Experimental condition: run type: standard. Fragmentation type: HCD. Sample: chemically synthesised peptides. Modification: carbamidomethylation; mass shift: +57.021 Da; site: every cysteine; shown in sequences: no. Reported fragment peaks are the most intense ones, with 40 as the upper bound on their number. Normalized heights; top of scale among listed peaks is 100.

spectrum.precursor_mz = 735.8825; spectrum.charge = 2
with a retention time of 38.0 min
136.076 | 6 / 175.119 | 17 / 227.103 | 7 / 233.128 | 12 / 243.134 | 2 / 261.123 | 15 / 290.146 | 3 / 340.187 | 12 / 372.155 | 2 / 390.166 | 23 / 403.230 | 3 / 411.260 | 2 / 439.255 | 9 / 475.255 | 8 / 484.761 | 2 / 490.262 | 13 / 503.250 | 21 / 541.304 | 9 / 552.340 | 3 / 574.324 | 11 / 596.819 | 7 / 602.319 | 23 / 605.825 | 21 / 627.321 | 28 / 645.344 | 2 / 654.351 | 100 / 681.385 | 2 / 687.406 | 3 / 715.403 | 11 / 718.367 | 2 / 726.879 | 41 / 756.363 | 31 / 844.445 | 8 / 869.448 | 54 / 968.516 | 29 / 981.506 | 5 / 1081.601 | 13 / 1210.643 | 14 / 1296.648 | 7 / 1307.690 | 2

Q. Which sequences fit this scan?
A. YPELVLEHSLDR
P(correct): 99%

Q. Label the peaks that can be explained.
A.
y1	175.12
y2	290.15
y3	403.23
y4	490.26
y5	627.32
y6	756.36
y7	869.45
y8	968.52
y8++	484.76
y9	1081.60
y9++	541.30
y10	1210.64
y10++	605.83
y11	1307.69
y11++	654.35
b2	261.12
b3	390.17
b4	503.25
b5	602.32
b6	715.40
b7	844.45
b8	981.51
b11	1296.65
y10-H2O++	596.82
y11-H2O++	645.34
b3-H2O	372.16
a2	233.13
a4	475.26
a5	574.32
a6	687.41
precursor-H2O++	726.88
internal PE	227.10
internal EL	243.13
internal PEL	340.19
internal PELV	439.26
internal PELVL	552.34
internal PELVLE	681.39
Y immonium	136.08